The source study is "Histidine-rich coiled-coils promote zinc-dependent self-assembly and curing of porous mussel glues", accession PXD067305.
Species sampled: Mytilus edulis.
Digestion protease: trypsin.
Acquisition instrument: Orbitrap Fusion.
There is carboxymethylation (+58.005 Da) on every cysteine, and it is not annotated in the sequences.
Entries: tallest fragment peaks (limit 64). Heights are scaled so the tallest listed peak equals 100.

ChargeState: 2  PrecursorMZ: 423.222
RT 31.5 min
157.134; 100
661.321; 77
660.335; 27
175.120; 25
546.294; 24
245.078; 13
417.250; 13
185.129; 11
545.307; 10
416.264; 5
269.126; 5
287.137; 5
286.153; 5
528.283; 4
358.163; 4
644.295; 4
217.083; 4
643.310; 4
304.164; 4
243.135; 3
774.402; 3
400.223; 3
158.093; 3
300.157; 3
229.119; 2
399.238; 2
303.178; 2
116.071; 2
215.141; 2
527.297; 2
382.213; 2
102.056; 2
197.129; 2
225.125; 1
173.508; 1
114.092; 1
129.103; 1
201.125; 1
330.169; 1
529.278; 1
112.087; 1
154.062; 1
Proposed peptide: AIDELQ[Deamidated]R (98%)
Chemical formula: C35H60N10O14; Calculated mass: 844.4290 Da; Share of listed intensity explained: 84%; Protein: Paramyosin (MEDL_24660, A0A8S3RM96); Species: Mytilus edulis
Ion assignments: y1 (175.120) | y2 (304.164) | y3 (417.250) | y4 (546.294) | y5 (661.321) | y6 (774.402) | b2 (185.129) | b3 (300.157) | y1-NH3 (158.093) | y2-H2O (286.153) | y2-NH3 (287.137) | y3-H2O (399.238) | y3-NH3 (400.223) | y4-H2O (528.283) | y5-H2O (643.310) | y5-NH3 (644.295) | a2 (157.134) | int. ID-CO (201.125) | int. EL-CO (215.141) | int. DE-CO (217.083) | int. EL-H2O (225.125) | int. ID (229.119) | int. EL (243.135) | int. DE (245.078) | int. IDE (358.163) | E immonium (102.056) | R-NH3 immonium (112.087)